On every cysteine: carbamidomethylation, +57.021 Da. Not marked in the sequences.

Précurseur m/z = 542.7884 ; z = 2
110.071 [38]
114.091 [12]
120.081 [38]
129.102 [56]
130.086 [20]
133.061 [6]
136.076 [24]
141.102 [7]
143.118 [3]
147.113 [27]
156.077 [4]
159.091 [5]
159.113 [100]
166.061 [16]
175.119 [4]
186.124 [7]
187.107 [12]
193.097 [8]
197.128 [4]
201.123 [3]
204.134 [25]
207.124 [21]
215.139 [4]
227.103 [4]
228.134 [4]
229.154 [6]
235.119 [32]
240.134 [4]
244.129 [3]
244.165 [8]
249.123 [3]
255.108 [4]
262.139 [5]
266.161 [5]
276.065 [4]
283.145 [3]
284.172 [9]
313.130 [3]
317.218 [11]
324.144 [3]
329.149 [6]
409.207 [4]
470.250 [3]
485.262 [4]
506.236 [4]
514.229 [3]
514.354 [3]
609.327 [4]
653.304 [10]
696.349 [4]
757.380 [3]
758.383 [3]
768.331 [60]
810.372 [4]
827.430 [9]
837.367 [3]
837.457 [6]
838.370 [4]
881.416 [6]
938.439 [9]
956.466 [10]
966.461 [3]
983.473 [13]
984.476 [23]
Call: KEAFSLFDK
Certainty: probable, 90%
Mods: none
Calculated mass: 1083.5601 Da
Precursor error: +2.0 ppm
Matched intensity: 24%
Bond coverage: 6 of 8
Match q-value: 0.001
Measured neutral mass: 1083.562 Da
Order not fixed by the main ion series: A3-F4, S5-L6
Fragment ions: {"immonium F": 120.081, "y1-H2O": 129.102, "y1-NH3": 130.086, "y1": 147.113, "b2-H2O": 240.134, "y2-H2O": 244.129, "y2": 262.139, "y3": 409.207, "y5": 609.327, "y7": 827.430, "y8": 956.466}

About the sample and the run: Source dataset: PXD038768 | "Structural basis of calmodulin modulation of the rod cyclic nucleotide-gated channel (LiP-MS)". Sample origin: Bos taurus. The sample: material: rod outer segment membranes. Proteolysis: trypsin. The instrument was Orbitrap Exploris 480, and the fragmentation method was HCD.